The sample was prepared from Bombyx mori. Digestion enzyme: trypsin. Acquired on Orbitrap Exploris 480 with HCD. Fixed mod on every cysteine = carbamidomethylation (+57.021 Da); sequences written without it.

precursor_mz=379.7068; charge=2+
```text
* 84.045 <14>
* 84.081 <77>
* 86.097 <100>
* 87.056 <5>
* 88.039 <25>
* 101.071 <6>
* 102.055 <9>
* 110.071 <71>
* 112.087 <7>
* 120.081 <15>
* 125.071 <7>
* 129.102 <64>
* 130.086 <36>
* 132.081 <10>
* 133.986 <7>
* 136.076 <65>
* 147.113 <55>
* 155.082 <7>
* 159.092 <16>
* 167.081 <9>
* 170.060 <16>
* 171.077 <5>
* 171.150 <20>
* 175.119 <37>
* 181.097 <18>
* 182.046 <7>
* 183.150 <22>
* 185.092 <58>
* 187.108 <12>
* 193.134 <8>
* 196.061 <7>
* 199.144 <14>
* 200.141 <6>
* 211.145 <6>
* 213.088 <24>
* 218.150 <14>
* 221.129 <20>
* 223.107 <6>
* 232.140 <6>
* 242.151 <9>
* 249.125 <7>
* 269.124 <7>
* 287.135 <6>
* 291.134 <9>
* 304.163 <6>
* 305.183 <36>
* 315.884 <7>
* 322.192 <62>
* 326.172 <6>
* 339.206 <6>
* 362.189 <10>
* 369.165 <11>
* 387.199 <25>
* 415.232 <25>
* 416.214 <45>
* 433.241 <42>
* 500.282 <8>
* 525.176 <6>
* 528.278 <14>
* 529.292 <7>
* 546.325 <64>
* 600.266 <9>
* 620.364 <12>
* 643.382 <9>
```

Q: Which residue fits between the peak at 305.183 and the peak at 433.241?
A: Here the gap is 128.058, a match for glutamine (Q) with its residue mass of 128.059.

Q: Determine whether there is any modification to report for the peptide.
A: No, there is none to report.

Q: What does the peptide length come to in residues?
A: Residue count: 7.

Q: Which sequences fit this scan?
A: DPLQSAK (99%)

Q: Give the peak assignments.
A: 84.05 (immonium Q-NH3), 84.08 (immonium K-NH3), 86.10 (immonium L/I), 88.04 (a(1)), 101.07 (immonium Q), 129.10 (y(1)-H2O), 130.09 (y(1)-NH3), 147.11 (y(1)), 183.15 (internal PL-CO), 185.09 (a(2)), 200.14 (y(2)-H2O), 211.15 (internal PL), 213.09 (b(2)), 218.15 (y(2)), 242.15 (internal LQ), 269.12 (internal QSA-H2O), 287.14 (internal QSA), 305.18 (y(3)), 322.19 (y(6)^2), 326.17 (b(3)), 339.21 (internal PLQ), 415.23 (y(4)-H2O), 416.21 (y(4)-NH3), 433.24 (y(4)), 546.33 (y(5)), 643.38 (y(6))

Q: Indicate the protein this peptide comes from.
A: Carboxylesterase type B domain-containing protein (733006, A0A8R2M7F2), residues 329 to 335; it is shared, with other genes numbering 2.

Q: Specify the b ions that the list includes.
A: b2 and b3.

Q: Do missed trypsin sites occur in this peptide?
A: Missed sites: 0.